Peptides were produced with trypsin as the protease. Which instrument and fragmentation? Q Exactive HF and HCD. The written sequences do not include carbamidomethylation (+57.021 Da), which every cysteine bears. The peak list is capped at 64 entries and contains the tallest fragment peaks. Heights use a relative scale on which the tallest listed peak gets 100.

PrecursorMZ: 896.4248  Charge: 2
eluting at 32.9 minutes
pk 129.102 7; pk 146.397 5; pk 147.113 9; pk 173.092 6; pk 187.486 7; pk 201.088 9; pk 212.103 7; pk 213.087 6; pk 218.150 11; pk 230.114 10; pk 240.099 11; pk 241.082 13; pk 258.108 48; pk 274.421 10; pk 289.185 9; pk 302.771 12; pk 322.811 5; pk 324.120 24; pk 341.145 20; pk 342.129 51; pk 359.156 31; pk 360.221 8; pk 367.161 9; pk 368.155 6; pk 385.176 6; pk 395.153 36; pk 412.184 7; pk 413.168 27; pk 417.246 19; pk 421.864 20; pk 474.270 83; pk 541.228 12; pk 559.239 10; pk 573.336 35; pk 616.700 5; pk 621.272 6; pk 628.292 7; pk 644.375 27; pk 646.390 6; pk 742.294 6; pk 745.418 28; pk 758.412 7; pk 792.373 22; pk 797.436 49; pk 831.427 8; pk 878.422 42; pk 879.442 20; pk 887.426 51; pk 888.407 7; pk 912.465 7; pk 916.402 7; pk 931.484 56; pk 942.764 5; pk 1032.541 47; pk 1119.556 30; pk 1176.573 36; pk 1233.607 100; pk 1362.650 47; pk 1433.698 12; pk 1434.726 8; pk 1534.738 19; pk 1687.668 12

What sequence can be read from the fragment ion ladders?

From precursor m/z 896.4248 and charge 2+, the neutral mass comes to 1790.835 Da.

Reading from the C-terminal end, the y series starts at water plus a proton (19.018):
y1 147.113: +128.095 = K
y2 218.150: +71.037 = A
y3 289.185: +71.035 = A
y4 360.221: +71.036 = A
y5 417.246: +57.025 = G
y6 474.270: +57.024 = G
y7 573.336: +99.066 = V
y8 644.375: +71.039 = A
y9 745.418: +101.043 = T
y ion 931.484: +186.066 = maybe W, or A + D, or E + G; order not shown
y ion 1032.541: +101.057 = T
y ion 1119.556: +87.015 = S
y ion 1176.573: +57.017 = G
y ion 1233.607: +57.034 = G
y ion 1362.650: +129.043 = E
y ion 1433.698: +71.048 = A
y ion 1534.738: +101.040 = T
Subtract the last y ion from the whole peptide (MH+): 257.10 = maybe A + W, or E + Q; order not shown

The b ions, taken from the N-terminus, build up from a proton (1.007):
b2 258.108: +257.101 = maybe A + W, or C(+57.02) + P, or E + Q; order not shown
b3 359.156: +101.048 = T
b5 559.239: +200.083 = maybe A + E; order not shown

Sequence with mass gaps: [257.101]TAEGGST[186.066]TAVGGAAAK.

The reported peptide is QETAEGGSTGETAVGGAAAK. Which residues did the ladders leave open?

QE accounts for the 257.101 gap (calc. 257.101).
GE accounts for the 186.066 gap (calc. 186.064).
The whole peptide comes to 1790.828 Da, against 1790.835 measured.

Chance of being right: 0.99
Fragment assignments: y1-H2O+ 129.10 | y1+ 147.11 | internal-TA 173.09 | internal-AE 201.09 | y2+ 218.15 | a2+ 230.11 | b2-H2O+ 240.10 | b2-NH3+ 241.08 | b2+ 258.11 | y3+ 289.19 | b3-H2O+ 341.15 | b3-NH3+ 342.13 | b3+ 359.16 | y4+ 360.22 | b4-H2O+ 412.18 | b4-NH3+ 413.17 | y5+ 417.25 | y6+ 474.27 | b5-H2O+ 541.23 | b5+ 559.24 | y7+ 573.34 | y8+ 644.38 | b8-H2O+ 742.29 | y9+ 745.42 | parent-H2O++ 887.43 | y11+ 931.48 | y12+ 1032.54 | y13+ 1119.56 | y14+ 1176.57 | y15+ 1233.61 | y16+ 1362.65 | y17+ 1433.70 | y18+ 1534.74